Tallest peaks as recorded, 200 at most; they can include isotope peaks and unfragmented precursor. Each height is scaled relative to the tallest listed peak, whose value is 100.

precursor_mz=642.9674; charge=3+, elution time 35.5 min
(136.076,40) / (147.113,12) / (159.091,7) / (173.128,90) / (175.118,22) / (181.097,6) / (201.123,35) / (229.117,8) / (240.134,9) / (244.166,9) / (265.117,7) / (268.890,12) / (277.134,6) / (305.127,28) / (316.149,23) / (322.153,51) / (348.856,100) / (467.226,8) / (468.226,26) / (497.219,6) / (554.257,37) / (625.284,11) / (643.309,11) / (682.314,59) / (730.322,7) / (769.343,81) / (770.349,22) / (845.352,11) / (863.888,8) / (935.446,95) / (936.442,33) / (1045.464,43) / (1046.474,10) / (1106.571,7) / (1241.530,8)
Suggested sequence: SLDLEKDEDISGASYER (0.99)
Mods: none
Formula: C80H127N21O34
Error: -2.6 ppm
Share of listed intensity explained: 53%
Bond coverage: 10 of 16
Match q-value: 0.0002
Observed mass: 1925.880 Da
Fragment annotation:
y1	175.118
y3	467.226
y4	554.257
y5	625.284
y6	682.314
y7	769.343
y11	1241.530
y15²⁺	863.888
b2	201.123
b3	316.149
b9	1045.464
a2	173.128
int. LD	229.117
immonium Y	136.076
y7+i	770.349
b9+i	1046.474

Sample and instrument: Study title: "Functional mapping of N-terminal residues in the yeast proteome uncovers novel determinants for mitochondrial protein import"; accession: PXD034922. Sample: Saccharomyces cerevisiae. The sample: strain: BY4741; material: cells; genotype: ARD1-protein A tagged; treatment: bait Ard1p (NatA); extract: IgG affinity purification of translating ribosomes (sel-TRAP). Proteins were subjected to digestion with trypsin. Spectra were acquired by HCD fragmentation; the instrument was Q Exactive.